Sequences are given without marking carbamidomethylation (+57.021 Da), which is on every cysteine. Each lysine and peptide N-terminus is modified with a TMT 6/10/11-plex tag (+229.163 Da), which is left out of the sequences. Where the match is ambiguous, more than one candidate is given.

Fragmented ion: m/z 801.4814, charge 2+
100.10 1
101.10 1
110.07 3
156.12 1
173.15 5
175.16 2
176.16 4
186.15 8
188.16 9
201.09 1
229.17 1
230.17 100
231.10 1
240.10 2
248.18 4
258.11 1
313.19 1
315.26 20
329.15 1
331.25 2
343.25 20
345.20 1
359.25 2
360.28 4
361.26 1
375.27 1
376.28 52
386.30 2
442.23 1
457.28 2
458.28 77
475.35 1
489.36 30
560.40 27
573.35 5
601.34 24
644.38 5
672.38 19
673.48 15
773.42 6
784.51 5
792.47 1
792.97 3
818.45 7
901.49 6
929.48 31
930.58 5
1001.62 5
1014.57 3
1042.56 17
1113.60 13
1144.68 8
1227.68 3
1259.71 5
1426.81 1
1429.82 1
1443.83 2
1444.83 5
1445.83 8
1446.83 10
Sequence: LDE(me)AEQLALK
Certainty: 45%
Could also be: LDE(me)AEQIALK, probability 45%
I/L variants: identical fragment masses.
What each peak is, taking the likeliest candidate:
- int AE, 201.09
- whole tag, 230.17
- int EQ-18, 240.10
- int EQ, 258.11
- int QLA, 313.19
- a1, 315.26
- int AEQ, 329.15
- b1, 343.25
- y1-17, 359.25
- y1, 376.28
- int AEQL, 442.23
- y6-17^2+, 457.28
- b2, 458.28
- y2, 489.36
- y3, 560.40
- a3, 573.35
- b3, 601.34
- a4, 644.38
- b4, 672.38
- y4, 673.48
- y5-17, 784.51
- precursor-18^2+, 792.47
- precursor-17^2+, 792.97
- a6, 901.49
- b6, 929.48
- y6, 930.58
- y7, 1001.62
- a7, 1014.57
- b7, 1042.56
- b8, 1113.60
- y8, 1144.68
- y9, 1259.71

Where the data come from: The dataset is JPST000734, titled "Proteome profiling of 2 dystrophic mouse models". organism=Mus musculus. Experimental condition: strain: C57BL/6 background; material: tibialis anterior muscle; health: mixed: healthy and Duchenne muscular dystrophy models; time: 80 weeks of age; multiplexed genotypes: wild type, mdx, mdx52 (3 mice each); fraction: IEF fraction 41. For digestion, trypsin was used. Which instrument and fragmentation? Q Exactive and HCD.